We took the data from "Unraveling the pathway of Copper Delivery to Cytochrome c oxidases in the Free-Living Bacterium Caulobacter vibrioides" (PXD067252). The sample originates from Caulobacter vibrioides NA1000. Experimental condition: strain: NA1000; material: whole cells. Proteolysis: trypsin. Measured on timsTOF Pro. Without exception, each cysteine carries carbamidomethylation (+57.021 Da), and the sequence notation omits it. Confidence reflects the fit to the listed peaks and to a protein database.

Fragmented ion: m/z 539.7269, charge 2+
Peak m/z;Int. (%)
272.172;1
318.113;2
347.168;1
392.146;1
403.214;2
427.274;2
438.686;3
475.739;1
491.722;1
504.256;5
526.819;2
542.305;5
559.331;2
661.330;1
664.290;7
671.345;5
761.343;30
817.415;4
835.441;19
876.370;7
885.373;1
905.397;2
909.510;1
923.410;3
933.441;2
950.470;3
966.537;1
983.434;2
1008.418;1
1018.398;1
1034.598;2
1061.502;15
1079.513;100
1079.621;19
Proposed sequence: AMDPCTMPR, probability 99%
Mods: only the fixed ones; Chemical formula: C42H71N13O14S3; Monoisotopic mass: 1077.4406 Da; Precursor error: -1.2 ppm; Matched intensity: 23%; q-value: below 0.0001; Protein: Xaa-pro aminopeptidase (CCNA_01593, A0A0H3C8H0); Protein positions: 301-309; Organism: Caulobacter vibrioides; Observed mass: 1077.439 Da; Order not fixed by the main ion series: A1-M2, P8-R9
Assigned peaks: 272.172 y2 | 403.214 y3 | 504.256 y4 | 664.290 y5 | 761.343 y6 | 876.370 y7 | 438.686 y7²⁺ | 318.113 b3
Further peaks fit a co-eluting peptide: EDFEDLRR (2+), giving 392.146 b3 | 559.331 y4 | 835.441 y6 | 905.397 b7 | 950.470 y7